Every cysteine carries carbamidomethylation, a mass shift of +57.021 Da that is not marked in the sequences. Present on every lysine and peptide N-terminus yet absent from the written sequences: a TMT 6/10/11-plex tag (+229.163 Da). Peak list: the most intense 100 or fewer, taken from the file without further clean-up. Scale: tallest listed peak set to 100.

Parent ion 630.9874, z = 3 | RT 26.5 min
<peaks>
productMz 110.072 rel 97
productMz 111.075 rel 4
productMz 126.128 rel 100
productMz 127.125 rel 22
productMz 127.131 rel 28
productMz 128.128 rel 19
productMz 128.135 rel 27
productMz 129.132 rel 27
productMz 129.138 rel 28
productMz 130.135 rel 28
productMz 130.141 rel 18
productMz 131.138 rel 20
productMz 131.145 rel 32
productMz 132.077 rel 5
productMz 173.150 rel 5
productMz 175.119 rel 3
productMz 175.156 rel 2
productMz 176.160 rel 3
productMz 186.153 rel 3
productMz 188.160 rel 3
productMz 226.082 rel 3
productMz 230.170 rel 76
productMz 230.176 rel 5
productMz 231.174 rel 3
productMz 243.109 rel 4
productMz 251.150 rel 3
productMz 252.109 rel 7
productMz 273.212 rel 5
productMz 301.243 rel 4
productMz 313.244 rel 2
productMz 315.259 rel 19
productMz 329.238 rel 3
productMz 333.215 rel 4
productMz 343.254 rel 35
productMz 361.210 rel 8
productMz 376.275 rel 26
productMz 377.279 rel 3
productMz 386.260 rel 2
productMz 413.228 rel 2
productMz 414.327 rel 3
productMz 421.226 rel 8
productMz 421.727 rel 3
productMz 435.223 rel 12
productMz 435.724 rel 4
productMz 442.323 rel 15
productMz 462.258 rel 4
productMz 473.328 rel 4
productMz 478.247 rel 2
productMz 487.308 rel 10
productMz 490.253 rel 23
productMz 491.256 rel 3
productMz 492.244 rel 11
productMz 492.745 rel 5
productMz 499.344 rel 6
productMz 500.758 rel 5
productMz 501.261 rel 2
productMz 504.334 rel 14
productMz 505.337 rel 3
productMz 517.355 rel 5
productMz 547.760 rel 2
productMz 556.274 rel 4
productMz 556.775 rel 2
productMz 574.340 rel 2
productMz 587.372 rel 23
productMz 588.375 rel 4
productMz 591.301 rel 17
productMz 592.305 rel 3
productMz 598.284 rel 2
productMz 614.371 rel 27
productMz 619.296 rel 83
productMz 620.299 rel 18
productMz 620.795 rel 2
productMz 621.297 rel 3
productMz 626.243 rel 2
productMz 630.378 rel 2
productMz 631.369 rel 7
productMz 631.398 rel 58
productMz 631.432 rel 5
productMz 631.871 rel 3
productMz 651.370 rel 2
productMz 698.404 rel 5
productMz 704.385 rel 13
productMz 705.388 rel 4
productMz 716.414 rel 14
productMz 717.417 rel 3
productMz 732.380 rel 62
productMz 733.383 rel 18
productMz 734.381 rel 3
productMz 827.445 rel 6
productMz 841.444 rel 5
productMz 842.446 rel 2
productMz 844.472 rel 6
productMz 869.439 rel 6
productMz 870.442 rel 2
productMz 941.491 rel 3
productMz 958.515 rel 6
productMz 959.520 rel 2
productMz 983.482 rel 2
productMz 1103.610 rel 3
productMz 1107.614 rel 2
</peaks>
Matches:
  MEELHNQEM(ox)QK | 0.99
Modifications: oxidation on M9 | Calculated monoisotopic mass: 1889.9381 Da | Bonds covered: 10 of 10 | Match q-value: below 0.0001 | Organism: Homo sapiens | Neutral mass: 1889.940 Da | Order not shown by the fragments: none
Annotated peaks:
376.28,y1
504.33,y2
651.37,y3
361.21,b1
490.25,b2
619.30,b3
732.38,b4
869.44,b5
435.22,b5++
983.48,b6
492.24,b6++
556.27,b7++
487.31,y2-NH3
587.37,y3-CH4SO
716.41,y4-CH4SO
844.47,y5-CH4SO
958.52,y6-CH4SO
547.76,b7-NH3++
333.22,a1
462.26,a2
591.30,a3
704.39,a4
841.44,a5
243.11,int NQ
251.15,int LH
252.11,int HN
110.07,Imm-H
230.17,intact tag
126.13,reporter ion
127.13,reporter ion
127.13,reporter ion
128.13,reporter ion
128.14,reporter ion
129.13,reporter ion
129.14,reporter ion
130.14,reporter ion
130.14,reporter ion
131.14,reporter ion
131.15,reporter ion
111.08,Imm-H isotope
231.17,intact tag isotope
377.28,y1 isotope
435.72,b5++ isotope
491.26,b2 isotope
492.75,b6++ isotope
505.34,y2 isotope
556.78,b7++ isotope
588.38,y3-CH4SO isotope
592.31,a3 isotope
620.30,b3 isotope
621.30,b3 2nd isotope
705.39,a4 isotope
717.42,y4-CH4SO isotope
733.38,b4 isotope
734.38,b4 2nd isotope
842.45,a5 isotope
870.44,b5 isotope
959.52,y6-CH4SO isotope

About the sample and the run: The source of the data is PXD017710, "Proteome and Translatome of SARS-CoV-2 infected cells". The sample under study is from Homo sapiens. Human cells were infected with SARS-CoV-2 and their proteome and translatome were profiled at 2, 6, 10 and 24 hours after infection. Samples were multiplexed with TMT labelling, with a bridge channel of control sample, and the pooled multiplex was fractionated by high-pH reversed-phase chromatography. Experimental condition: run type: fraction series; material: cells; fraction: 3. The enzyme used for digestion was trypsin. The fragmentation method was HCD, and the measurements were made on Q Exactive HF.